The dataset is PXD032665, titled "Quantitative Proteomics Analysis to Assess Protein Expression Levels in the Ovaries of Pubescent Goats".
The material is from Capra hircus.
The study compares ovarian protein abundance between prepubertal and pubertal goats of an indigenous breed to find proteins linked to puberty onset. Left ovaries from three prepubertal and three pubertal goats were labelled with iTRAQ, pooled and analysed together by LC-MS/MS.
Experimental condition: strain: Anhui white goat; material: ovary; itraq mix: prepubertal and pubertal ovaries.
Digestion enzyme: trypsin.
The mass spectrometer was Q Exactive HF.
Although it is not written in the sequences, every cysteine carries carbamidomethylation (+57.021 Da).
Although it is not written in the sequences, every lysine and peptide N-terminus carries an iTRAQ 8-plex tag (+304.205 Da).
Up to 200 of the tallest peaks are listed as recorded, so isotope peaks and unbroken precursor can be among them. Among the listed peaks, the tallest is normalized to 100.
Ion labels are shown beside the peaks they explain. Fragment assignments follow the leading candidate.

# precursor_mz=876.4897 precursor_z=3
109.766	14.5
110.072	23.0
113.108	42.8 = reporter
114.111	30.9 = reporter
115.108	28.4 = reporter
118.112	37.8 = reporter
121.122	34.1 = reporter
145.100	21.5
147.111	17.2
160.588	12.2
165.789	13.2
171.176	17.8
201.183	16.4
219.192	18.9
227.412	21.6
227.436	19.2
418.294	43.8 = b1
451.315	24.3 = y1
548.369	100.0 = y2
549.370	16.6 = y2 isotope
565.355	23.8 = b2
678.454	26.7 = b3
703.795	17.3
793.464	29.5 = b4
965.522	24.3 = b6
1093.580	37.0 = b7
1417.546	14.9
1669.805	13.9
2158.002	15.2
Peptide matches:
#1 LFLDGDQLTLADCSLLPK, probability 0.90
Molecular formula: C104[13C]14H195N27[15N]2O35S | Theoretical neutral mass: 2626.4501 Da | Mass error: -1.1 ppm | Share of listed intensity explained: 66% | Neutral mass: 2626.447 Da